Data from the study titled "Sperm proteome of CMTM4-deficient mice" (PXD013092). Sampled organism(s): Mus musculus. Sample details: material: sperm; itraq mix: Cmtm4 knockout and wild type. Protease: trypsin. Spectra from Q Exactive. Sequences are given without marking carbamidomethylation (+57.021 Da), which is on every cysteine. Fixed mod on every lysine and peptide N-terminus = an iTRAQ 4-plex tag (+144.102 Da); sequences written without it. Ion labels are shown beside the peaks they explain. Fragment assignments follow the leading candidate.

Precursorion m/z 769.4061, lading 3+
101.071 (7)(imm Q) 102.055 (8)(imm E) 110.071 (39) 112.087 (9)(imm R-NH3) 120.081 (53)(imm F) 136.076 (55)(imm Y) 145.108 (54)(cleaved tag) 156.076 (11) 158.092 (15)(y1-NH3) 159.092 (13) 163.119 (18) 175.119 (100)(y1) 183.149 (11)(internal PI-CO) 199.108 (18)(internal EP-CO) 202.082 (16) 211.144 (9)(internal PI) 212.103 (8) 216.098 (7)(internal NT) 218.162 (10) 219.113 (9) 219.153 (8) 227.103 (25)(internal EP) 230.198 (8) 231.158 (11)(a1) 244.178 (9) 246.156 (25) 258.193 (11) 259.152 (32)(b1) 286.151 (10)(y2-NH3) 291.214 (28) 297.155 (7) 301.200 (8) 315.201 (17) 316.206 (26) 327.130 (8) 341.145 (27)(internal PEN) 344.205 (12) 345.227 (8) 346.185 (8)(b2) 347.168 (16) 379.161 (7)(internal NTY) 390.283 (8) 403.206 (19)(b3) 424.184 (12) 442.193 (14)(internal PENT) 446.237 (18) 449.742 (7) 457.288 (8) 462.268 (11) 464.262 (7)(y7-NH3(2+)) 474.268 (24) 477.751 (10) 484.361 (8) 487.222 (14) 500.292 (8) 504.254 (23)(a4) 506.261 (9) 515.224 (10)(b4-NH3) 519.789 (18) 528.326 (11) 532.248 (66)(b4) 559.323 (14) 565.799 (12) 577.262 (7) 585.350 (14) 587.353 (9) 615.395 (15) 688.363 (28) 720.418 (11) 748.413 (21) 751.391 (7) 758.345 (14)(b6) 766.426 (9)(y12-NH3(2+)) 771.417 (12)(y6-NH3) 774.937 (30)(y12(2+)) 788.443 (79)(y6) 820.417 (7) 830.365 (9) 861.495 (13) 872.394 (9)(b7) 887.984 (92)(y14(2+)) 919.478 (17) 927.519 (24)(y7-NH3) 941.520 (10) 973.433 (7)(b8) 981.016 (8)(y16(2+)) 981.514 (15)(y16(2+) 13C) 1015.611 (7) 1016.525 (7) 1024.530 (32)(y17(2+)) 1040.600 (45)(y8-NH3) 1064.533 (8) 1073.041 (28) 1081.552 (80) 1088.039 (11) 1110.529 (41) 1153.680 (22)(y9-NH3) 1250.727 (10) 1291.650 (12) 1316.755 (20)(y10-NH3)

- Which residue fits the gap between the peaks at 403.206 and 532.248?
  Between the peaks lies a gap of 129.042, matching glutamate (E), for which the residue mass is 129.043.

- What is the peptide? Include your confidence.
  NSGEPENTYILRPIFQQR, probability 0.99

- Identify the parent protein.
  Dynein light chain Tctex-type protein 2B (Dynlt2b, Q9CQ66), residues 23 to 40.

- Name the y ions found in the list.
  y1, y6, y12, y14, y16 and y17.